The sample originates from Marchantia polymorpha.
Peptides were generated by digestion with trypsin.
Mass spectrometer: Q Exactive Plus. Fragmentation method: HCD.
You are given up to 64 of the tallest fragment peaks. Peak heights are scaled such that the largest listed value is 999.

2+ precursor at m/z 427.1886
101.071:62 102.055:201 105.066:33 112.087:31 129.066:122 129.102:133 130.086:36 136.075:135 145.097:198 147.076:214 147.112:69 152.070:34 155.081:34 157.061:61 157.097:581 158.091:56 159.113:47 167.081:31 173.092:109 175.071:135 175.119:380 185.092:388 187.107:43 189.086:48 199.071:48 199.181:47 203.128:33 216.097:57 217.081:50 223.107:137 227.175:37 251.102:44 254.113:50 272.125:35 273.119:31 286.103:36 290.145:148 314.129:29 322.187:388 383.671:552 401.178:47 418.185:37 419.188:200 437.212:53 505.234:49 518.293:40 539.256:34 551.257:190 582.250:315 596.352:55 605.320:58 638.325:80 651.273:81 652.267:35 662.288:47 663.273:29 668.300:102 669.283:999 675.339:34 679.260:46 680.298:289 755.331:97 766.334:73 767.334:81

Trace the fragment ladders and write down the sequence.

Since the precursor at m/z 427.1886 has charge 2+, its neutral mass is 852.363 Da.

y ladder (C-terminus first), start = water + proton (19.018):
y1 175.119: +156.101 = R
y2 290.145: +115.026 = D
y3 419.188: +129.043 = E
y4 582.250: +163.062 = Y
y5 669.283: +87.033 = S
y6 766.334: +97.051 = P
Taking the last y ion from MH+ leaves 87.04 = S

We read the b series from the N-terminus, starting from a proton (1.007):
b2 185.092: +184.085 = possibly P + S (order not shown)
b3 272.125: +87.033 = S
b(n) 679.260: +407.135 = unidentified residues
Difference between MH+ less water and the last b ion: 156.10 = R

SPSYEDR is the matched peptide, and its calculated mass is 852.361 Da.

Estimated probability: 99%
Interpreted peaks:
y1	175.12
y2	290.15
y3	419.19
y4	582.25
y5	669.28
y6	766.33
y6^2	383.67
b2	185.09
b3	272.13
b6	679.26
y1-NH3	158.09
y2-NH3	273.12
y3-H2O	401.18
y5-H2O	651.27
b2-H2O	167.08
b3-H2O	254.11
a2	157.10
precursor-H2O^2	418.19
SY-CO internal	223.11
SY internal	251.10
imm. E	102.06
imm. R-NH3	112.09
imm. Y	136.08